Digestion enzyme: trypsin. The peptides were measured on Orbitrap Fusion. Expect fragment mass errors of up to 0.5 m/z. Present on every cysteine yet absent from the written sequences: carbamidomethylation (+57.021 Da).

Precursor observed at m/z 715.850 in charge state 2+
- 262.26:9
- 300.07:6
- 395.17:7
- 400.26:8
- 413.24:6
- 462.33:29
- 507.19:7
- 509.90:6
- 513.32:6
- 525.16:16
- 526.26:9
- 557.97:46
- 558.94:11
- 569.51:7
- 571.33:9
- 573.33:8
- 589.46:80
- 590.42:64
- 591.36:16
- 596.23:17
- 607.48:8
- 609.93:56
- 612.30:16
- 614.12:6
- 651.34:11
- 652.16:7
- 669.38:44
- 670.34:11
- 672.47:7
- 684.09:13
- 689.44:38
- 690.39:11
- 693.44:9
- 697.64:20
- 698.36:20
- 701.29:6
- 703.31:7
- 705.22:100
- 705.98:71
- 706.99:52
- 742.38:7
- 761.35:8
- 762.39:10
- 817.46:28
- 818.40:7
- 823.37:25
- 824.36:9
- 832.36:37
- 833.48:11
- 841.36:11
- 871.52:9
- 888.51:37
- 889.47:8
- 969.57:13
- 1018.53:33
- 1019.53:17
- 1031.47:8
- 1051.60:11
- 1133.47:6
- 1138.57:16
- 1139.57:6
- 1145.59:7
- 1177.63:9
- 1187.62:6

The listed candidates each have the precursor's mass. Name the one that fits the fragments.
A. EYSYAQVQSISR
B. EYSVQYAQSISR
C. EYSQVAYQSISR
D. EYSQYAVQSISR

The answer is A. A count of matched b and y ions gives 15 for A, 12 for B, 12 for C and 12 for D.

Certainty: very strong
Peaks accounted for: y2 262.26 | y7-H2O++ 400.26 | y4 462.33 | b4-H2O 525.16 | y5-NH3 573.33 | y5 590.42 | y5 iso1 591.36 | b5-H2O 596.23 | y11++ 651.34 | y6-NH3 672.47 | y6 689.44 | y6 iso1 690.39 | b6 742.38 | y7 817.46 | y7 iso1 818.40 | b7-H2O 823.37 | b7 841.36 | y8-NH3 871.52 | y8 888.51 | y8 iso1 889.47 | b8 969.57 | y9 1051.60 | y10 1138.57 | y10 iso1 1139.57